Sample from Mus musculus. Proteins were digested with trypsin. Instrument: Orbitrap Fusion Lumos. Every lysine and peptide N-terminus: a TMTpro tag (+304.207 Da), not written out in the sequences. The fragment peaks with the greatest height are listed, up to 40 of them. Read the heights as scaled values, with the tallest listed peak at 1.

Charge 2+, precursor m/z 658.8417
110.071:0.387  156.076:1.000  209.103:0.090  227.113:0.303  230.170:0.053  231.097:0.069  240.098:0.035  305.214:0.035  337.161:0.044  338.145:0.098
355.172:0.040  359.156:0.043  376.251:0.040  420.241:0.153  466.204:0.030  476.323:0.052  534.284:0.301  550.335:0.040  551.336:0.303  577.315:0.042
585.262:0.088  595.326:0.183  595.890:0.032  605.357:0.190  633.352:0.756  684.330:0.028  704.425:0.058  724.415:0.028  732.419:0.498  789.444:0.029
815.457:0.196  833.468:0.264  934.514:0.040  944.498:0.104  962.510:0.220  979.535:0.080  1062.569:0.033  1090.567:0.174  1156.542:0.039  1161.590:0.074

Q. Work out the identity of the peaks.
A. 110.071 imm(H), 156.076 y1, 209.103 y2-H2O, 227.113 y2, 231.097 int TE, 305.214 tag ion, 337.161 y3-H2O, 338.145 y3-NH3, 355.172 y3, 359.156 int TEQ, 420.241 b1, 466.204 y4-H2O, 534.284 b2, 585.262 y5, 605.357 a3, 633.352 b3, 684.330 y6, 704.425 a4, 732.419 b4, 815.457 b5-H2O, 833.468 b5, 934.514 a6, 944.498 b6-H2O, 962.510 b6, 1062.569 a7, 1090.567 b7

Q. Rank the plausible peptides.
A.
1. DNVVTEQAH | 99%

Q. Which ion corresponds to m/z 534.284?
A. m/z 534.284 is identified as b2, representing the first 2 residues (DN), charge 1+.